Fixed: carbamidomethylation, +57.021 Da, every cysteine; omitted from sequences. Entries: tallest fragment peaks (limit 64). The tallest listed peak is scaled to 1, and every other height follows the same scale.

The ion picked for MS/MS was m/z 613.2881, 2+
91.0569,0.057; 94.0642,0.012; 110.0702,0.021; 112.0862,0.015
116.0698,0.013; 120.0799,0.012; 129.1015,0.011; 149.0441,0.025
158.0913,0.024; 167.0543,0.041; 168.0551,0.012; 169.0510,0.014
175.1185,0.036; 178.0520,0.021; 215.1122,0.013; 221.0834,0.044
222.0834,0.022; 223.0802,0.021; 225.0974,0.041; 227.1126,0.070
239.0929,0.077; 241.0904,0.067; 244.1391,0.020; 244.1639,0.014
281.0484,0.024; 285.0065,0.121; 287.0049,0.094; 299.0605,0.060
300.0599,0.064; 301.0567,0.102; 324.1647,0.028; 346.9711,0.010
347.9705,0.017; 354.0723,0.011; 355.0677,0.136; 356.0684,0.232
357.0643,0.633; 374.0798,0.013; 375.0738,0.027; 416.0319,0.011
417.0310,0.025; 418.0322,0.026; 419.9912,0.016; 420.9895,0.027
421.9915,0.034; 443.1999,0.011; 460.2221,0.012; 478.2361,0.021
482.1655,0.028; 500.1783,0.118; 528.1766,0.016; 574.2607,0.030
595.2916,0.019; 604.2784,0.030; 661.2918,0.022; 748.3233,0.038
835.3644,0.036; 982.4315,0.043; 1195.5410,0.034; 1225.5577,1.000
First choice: SRFSSSGGGGGGGR, probability 0.90
Modifications: none
Error: +1.7 ppm
Cleavages seen: 7 of 13
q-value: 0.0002
Source protein: Keratin, type I cytoskeletal 9 (KRT9, P35527)
Protein's organism: Homo sapiens
Neutral mass: 1224.562 Da
Residues the ladder does not order: S1-R2
Peak annotations:
112.0862	immonium R-NH3
120.0799	immonium F
158.0913	y1-NH3
175.1185	y1
215.1122	y2-NH3
227.1126	b2-NH3
244.1391	b2
443.1999	y6-NH3
460.2221	y6
478.2361	b4
574.2607	y8
604.2784	p-H2O++
661.2918	y9
748.3233	y10
835.3644	y11
982.4315	y12
1225.5577	p

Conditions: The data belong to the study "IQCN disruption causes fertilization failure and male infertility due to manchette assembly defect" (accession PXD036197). The specimen is from Mus musculus. Sample conditions: strain: C57BL/6J; material: testis; time: 8 weeks of age; extract: calmodulin immunoprecipitation eluate. The digesting enzyme was trypsin. Acquired on Q Exactive HF. The software merged each recognised isotope cluster into one peak at charge 1.